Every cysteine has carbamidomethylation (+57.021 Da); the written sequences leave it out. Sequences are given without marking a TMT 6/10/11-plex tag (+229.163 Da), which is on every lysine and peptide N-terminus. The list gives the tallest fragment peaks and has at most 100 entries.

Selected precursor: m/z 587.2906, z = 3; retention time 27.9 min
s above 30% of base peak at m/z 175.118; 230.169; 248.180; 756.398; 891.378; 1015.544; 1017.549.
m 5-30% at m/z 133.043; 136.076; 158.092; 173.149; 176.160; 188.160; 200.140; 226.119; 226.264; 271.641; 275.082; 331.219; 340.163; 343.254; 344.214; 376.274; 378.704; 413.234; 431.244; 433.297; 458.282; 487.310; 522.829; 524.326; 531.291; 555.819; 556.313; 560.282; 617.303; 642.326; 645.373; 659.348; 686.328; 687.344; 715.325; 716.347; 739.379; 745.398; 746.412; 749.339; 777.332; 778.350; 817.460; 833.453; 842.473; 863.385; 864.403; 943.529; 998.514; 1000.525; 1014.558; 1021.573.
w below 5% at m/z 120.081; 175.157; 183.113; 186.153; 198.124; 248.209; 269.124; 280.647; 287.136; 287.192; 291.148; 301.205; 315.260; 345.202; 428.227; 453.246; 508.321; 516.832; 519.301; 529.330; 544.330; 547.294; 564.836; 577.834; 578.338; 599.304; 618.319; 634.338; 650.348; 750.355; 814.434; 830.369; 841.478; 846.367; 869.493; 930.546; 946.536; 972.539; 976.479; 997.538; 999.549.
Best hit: GGSEGCNIPQNIER (very high)
Chemical formula: C68[13C]4H119N22[15N]O26S; Calculated monoisotopic mass: 1758.8522 Da; Intensity explained: 46%; Bond coverage: 11 of 13; Source protein: E3 ubiquitin-protein ligase HERC2 (HERC2, O95714); Organism: Homo sapiens; Precursor neutral mass: 1758.850 Da; Order not shown by the fragments: N11-E13
Fragment assignments: 133.043 (immonium C(cam)); 158.092 (y(1)-NH3); 175.118 (y(1)); 230.169 (tag ion); 287.136 (y(2)-NH3); 287.192 (b(1)); 340.163 (int. PQN); 344.214 (b(2)); 378.704 (y(6)++); 413.234 (b(3)-H2O); 431.244 (b(3)); 453.246 (int. NIPQ); 531.291 (y(4)); 560.282 (b(4)); 599.304 (b(5)-H2O); 617.303 (b(5)); 642.326 (y(5)-NH3); 659.348 (y(5)); 739.379 (y(6)-NH3); 749.339 (a(6)); 756.398 (y(6)); 777.332 (b(6)); 863.385 (a(7)); 869.493 (y(7)); 891.378 (b(7))

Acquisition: The specimen is from Homo sapiens. The proteins underwent trypsin digestion. The mass spectrometer used was Orbitrap Fusion, with HCD as the fragmentation method.